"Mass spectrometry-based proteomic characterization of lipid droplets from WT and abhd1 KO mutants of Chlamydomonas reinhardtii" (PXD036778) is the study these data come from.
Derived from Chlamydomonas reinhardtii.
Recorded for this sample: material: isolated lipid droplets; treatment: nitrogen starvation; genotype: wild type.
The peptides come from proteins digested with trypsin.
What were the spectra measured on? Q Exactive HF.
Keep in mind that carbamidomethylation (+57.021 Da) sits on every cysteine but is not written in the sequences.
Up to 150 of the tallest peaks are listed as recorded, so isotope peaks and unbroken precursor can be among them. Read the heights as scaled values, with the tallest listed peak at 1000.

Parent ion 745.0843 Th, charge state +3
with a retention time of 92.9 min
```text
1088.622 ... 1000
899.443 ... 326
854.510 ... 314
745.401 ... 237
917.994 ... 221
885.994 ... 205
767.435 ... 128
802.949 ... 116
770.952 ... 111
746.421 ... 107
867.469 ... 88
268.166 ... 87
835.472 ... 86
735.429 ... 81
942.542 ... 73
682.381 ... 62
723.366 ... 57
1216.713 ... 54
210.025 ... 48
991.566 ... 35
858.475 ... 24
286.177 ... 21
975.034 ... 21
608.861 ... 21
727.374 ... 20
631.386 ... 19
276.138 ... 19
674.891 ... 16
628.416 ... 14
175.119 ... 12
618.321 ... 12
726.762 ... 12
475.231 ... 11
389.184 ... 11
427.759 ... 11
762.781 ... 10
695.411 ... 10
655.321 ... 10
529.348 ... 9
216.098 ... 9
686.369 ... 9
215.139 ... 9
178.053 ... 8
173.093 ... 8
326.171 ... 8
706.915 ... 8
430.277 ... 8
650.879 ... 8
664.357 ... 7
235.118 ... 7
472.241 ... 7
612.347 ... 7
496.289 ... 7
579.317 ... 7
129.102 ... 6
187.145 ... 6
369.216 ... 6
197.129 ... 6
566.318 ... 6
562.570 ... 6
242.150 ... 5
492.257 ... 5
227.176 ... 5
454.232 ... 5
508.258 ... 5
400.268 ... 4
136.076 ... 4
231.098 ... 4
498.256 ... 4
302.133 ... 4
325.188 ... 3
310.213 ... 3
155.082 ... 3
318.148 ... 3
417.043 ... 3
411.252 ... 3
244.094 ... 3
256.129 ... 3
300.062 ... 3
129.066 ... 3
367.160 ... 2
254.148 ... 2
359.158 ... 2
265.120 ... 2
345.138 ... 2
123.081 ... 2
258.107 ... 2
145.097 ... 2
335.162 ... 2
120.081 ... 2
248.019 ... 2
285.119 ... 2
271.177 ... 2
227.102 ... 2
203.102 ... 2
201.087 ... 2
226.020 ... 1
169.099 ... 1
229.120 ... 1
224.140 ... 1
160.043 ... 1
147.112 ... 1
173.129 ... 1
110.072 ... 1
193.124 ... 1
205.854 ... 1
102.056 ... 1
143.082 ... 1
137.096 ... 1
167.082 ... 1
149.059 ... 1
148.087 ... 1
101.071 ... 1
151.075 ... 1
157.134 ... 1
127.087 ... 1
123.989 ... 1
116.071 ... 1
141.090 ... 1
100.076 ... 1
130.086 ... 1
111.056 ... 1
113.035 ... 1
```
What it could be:
#1 ATLLTEAGLM[+15.9949]KPHPEVVAALR	confident, 99%
Chemical formula: C99H169N27O29S; Theoretical neutral mass: 2232.2300 Da; Share of listed intensity explained: 71%; Bond coverage: 15 of 20; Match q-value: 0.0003; Measured neutral mass: 2232.231 Da; Stretches of unproven order: A1-T2, G8-L9, P14-E15, A18-L20
Marked peaks: 101.071 int. AG-CO, 102.056 imm E, 110.072 imm H, 129.066 int. AG, 143.082 int. AA, 145.097 a2, 155.082 b2-H2O, 173.093 b2, 175.119 y1, 187.145 int. TL-CO, 197.129 int. TL-H2O, 201.087 int. EA, 203.102 int. TE-CO, 215.139 int. TL, 227.102 int. PE, 227.176 int. LL, 229.120 int. EV, 231.098 int. TE, 235.118 int. PH, 242.150 int. AGL, 258.107 int. EAG, 268.166 b3-H2O, 271.177 y2-NH3, 276.138 int. M[+15.9949]K, 286.177 b3, 302.133 int. TEA, 318.148 int. GLM[+15.9949], 326.171 int. PEV, 359.158 int. TEAG, 389.184 int. AGLM[+15.9949], 427.759 y8++, 430.277 y4, 496.289 y9++, 529.348 y5, 608.861 y11++, 628.416 y6, 682.381 y12++, 735.429 y14-CH4SO++, 767.435 y14++, 770.952 y15-CH4SO++, 802.949 y15++, 835.472 y16-CH4SO++, 854.510 y8, 858.475 y16-H2O++, 867.469 y16++, 885.994 y17-CH4SO++, 917.994 y17++, 991.566 y9, 1088.622 y10, 1216.713 y11